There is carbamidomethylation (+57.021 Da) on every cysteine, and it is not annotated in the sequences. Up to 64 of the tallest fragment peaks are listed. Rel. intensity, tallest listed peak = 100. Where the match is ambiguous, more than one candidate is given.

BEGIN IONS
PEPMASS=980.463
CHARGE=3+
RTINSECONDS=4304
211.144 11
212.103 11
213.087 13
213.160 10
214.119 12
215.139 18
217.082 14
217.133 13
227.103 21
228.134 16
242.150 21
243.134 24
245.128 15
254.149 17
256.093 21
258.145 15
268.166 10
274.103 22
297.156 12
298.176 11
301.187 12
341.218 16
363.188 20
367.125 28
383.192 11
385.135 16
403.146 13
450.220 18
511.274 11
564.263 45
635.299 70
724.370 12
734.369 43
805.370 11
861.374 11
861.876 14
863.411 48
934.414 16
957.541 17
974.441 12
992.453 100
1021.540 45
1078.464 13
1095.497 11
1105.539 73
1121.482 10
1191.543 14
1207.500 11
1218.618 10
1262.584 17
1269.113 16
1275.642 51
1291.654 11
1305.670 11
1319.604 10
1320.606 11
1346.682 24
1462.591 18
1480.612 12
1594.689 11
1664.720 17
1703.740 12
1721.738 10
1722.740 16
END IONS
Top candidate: EGSEPEFFHFESGLAGLLEEVANSSEK
Estimated confidence: almost certain, 99%
Other possibilities: none close
Modified residues: none | Molecular formula: C130H191N31O47 | Calculated monoisotopic mass: 2938.3509 Da | Intensity explained: 65% | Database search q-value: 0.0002 | Protein's organism: Coprothermobacter proteolyticus | Measured neutral mass: 2938.367 Da
Explained peaks:
int(LE-CO)	215.139
int(SE)	217.082
int(EP)	227.103
int(GLA)	242.150
int(LE)	243.134
b3-H2O	256.093
y2-H2O	258.145
b3	274.103
y3	363.188
b4-H2O	385.135
b4	403.146
y4	450.220
y5	564.263
y6	635.299
y7	734.369
int(PEFFHF)	805.370
b16++	861.374
b16++ M+1	861.876
y8	863.411
y9	992.453
y10	1105.539
b10	1207.500
y11	1218.618
y23++	1269.113
y12	1275.642
y13	1346.682
b13-H2O	1462.591
b13	1480.612
b15	1664.720
b16-H2O	1703.740
b16	1721.738
b16 M+1	1722.740

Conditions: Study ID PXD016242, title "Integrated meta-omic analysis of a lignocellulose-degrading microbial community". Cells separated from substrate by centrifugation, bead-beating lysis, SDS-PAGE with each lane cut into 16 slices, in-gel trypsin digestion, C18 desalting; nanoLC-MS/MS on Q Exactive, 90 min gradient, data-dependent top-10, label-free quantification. Recorded for this sample: organism: SEM1b microbial consortium (Ruminiclostridium thermocellum, Coprothermobacter proteolyticus, Methanothermobacter thermautotrophicus and others); material: cells from culture; medium: spruce cellulose medium; time: 23 h. The protein sample was treated with trypsin for digestion. Spectra from Q Exactive, fragmentation method HCD.